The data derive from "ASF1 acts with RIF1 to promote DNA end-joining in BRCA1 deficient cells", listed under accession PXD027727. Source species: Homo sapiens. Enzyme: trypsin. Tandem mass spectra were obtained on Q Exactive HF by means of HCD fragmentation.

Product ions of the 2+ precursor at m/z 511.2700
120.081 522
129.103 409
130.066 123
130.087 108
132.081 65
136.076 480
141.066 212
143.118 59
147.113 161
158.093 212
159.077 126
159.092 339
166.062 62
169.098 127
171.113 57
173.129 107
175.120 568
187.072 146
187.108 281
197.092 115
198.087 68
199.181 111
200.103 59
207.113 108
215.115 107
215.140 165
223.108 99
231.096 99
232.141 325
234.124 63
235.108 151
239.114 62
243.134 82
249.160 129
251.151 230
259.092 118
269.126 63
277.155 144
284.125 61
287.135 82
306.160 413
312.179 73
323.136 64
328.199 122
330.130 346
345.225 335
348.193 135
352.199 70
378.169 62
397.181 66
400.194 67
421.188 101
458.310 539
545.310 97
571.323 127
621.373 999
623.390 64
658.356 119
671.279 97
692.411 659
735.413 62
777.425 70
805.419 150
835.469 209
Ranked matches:
1) ADE[Methyl]AYLIGR [strong]
Calculated monoisotopic mass: 1020.5240 Da
Explained intensity: 54%
Cleavages seen: 7 of 8
Source protein: Pyruvate carboxylase, mitochondrial (PC, P11498)
Organism: Homo sapiens
Neutral mass: 1020.525 Da
Order not shown by the fragments: A1-D2
Fragment ions: 175.120 y1; 232.141 y2; 345.225 y3; 458.310 y4; 621.373 y5; 692.411 y6; 835.469 y7; 187.072 b2; 330.130 b3; 158.093 y1-17; 215.115 y2-17; 328.199 y3-17; 159.077 a2; 143.118 int(IG-28); 171.113 int(IG); 207.113 int(AY-28); 231.096 int(DE[Methyl]-28); 235.108 int(AY); 249.160 int(YL-28); 259.092 int(DE[Methyl]); 277.155 int(YL); 348.193 int(AYL); 378.169 int(E[Methyl]AY); 136.076 imm. Y